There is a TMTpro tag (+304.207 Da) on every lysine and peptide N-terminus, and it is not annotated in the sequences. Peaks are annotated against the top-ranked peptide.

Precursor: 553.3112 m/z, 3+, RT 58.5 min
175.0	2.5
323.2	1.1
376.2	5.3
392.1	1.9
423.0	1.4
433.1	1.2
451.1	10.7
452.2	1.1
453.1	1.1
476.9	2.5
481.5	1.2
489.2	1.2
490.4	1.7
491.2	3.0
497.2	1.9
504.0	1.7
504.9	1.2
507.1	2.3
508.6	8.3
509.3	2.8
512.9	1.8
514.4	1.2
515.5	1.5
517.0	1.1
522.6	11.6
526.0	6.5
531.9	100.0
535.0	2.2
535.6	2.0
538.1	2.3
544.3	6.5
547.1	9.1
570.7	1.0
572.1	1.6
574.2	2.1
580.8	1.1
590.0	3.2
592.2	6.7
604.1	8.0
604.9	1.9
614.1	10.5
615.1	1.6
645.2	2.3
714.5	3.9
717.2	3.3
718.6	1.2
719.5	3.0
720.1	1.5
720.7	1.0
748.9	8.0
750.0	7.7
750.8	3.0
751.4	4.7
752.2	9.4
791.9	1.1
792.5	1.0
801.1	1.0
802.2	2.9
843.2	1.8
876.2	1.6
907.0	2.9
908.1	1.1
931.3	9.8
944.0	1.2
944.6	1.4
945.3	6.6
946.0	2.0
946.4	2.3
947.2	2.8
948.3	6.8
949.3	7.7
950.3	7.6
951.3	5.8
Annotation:
451.1,y1
614.1,y2
751.4,y3
507.1,y5++
531.9,b2
645.2,b3
522.6,b6++
604.1,b7++ or y7-H2O++
547.1,prec-H2O+++
452.2,y1 M+1
615.1,y2 M+1
Call: QVIM(ox)DHYK, almost certain, 99%
Modifications: oxidation on M4 | Theoretical neutral mass: 1656.9155 Da | Share of listed intensity explained: 46% | Order not fixed by the main ion series: Q1-V2, M4-D5

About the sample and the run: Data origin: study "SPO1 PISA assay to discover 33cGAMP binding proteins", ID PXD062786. This one is from Bacillus phage SPO1. The sample: material: phage-infected cell lysate; extract: soluble protein after heat treatment (PISA); multiplexed conditions: buffer control, 3′3′-cGAMP 200 µM, 3′3′-cGG 200 µM; heat gradient 48–58 °C. Digest: trypsin. These are CID spectra acquired on Orbitrap Eclipse. Fragment masses are of low resolution, good to about 0.5 m/z.